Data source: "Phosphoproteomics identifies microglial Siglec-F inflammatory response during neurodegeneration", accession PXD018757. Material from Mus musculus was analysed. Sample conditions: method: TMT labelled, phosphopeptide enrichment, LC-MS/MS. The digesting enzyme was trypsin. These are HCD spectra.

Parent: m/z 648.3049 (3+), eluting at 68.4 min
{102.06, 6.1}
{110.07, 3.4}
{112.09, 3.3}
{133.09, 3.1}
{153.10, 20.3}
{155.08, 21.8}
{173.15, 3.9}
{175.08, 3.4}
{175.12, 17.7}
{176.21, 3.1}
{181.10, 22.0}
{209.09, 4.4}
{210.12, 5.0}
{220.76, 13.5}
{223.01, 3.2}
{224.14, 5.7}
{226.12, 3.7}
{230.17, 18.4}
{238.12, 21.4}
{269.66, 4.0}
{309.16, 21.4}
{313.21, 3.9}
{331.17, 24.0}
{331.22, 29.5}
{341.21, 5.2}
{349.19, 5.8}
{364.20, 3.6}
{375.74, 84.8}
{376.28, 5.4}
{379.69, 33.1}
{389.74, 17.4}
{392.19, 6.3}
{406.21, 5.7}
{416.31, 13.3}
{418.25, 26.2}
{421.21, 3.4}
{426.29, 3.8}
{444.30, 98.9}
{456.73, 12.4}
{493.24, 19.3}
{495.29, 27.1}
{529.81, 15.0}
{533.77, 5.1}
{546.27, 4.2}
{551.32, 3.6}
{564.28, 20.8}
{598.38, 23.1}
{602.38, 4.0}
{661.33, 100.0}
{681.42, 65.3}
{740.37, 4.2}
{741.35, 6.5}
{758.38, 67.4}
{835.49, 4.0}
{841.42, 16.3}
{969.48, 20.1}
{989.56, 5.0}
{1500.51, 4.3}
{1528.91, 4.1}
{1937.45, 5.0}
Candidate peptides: {"(tmt)-TLPGT(ph)PGAT(ph)PPASGSSR": "very strong"}
Modified residues: a TMT 6/10/11-plex tag on the N-terminus, phosphorylation on T5 and phosphorylation on T9
Theoretical neutral mass: 1941.8801 Da
Intensity explained: 66%
Bond coverage: 10 of 16
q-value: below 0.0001
Source protein: Dystrophia myotonica WD repeat-containing protein (Dmwd, Q08274)
Position in protein: 453-469
Order taken from the database: P3-G4, T5-T9
Peak labels:
| m/z | ion |
|---|---|
| 175.12 | y1 |
| 349.19 | y3 |
| 406.21 | y4 |
| 493.24 | y5 |
| 564.28 | y6 |
| 661.33 | y7 |
| 331.17 | y7^2 |
| 758.38 | y8 |
| 379.69 | y8^2 |
| 331.22 | b1 |
| 444.30 | b2 |
| 598.38 | b4 |
| 238.12 | y5-H2O^2 |
| 546.27 | y6-H2O |
| 740.37 | y8-H2O |
| 741.35 | y8-NH3 |
| 841.42 | y9-H3PO4 |
| 421.21 | y9-H3PO4^2 |
| 456.73 | y10-H3PO4^2 |
| 969.48 | y11-H3PO4 |
| 533.77 | y12-H3PO4^2 |
| 426.29 | b2-H2O |
| 681.42 | b5-H3PO4 |
| 835.49 | b7-H3PO4 |
| 416.31 | a2 |
| 155.08 | int PG |
| 226.12 | int PGA |
| 112.09 | Imm-R-NH3 |
| 230.17 | tag ion |